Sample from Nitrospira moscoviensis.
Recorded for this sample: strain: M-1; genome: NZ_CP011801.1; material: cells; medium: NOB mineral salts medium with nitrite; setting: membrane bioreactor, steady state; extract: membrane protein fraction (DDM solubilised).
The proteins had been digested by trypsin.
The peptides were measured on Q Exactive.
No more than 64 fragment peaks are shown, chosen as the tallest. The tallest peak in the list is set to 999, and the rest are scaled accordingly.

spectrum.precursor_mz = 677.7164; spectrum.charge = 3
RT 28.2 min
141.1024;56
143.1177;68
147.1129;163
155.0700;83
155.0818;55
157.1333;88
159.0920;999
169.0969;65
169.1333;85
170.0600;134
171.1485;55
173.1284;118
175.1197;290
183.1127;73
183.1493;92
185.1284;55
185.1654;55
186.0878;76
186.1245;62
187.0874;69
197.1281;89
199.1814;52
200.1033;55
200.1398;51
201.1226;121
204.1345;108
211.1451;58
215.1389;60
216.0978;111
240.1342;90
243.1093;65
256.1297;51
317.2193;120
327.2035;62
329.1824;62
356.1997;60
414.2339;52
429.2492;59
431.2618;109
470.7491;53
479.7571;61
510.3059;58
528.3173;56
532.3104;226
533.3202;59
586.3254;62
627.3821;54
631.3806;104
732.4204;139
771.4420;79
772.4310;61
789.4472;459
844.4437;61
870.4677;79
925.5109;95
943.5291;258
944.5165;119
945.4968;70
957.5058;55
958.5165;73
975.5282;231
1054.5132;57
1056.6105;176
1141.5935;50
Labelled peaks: y1 +K = 147.1129, y2 +G = 204.1345, y3 +L = 317.2193, y4 +N = 431.2618, y5 +T = 532.3104, y6 +V = 631.3806, y7 +T = 732.4204, y8 +G = 789.4472, y9 +W = 975.5282, b2 +KG = 186.1245, b4 +DK = 429.2492, b5 +V = 528.3173, b6 +V = 627.3821, b10 = 943.5291, b11 +I = 1056.6105, y4-NH3 = 414.2339, y8-H2O = 771.4420, y8-NH3 = 772.4310, y9-H2O = 957.5058, y9-NH3 = 958.5165, y9-NH3(2+) = 479.7571, b2-NH3 = 169.0969, b5-H2O = 510.3059, b10-H2O = 925.5109, int VT-CO = 173.1284, int VT-H2O = 183.1127, int VT = 201.1226, int TN = 216.0978, int TNL = 329.1824, immonium W = 159.0920
Putative IDs:
1. KGDKVVTASGIWGTVTNLGK (0.99)
PTMs: none | Precursor mass error: +5.6 ppm | Intensity explained: 63% | Backbone bonds with an ion: 14 of 19 | Source protein: Sec translocon accessory complex subunit YajC (yajC, A0A0K2GGF7) | Organism: Nitrospira moscoviensis | Neutral mass: 2030.127 Da